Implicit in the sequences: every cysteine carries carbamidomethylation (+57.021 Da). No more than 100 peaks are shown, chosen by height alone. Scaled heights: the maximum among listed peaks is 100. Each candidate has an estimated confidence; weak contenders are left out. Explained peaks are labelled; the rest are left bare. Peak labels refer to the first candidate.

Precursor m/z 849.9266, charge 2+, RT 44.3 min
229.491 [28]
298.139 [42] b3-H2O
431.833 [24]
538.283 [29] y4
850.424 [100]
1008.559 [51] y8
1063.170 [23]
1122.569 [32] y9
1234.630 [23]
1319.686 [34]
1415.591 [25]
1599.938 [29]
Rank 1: DSLFNNPLM(+15.99)ILYDK, about even, 60%; else another sequence or form, about even, 40%

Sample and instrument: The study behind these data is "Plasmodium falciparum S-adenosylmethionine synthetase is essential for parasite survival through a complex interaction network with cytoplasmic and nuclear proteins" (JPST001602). Sample conditions: organism: Plasmodium falciparum; strain: NF54; extract: streptavidin pull-down of biotinylated proteins; method: nanoLC-MS/MS Orbitrap Exploris 480 DDA positive mode. The protein sample was treated with trypsin for digestion. These are HCD spectra.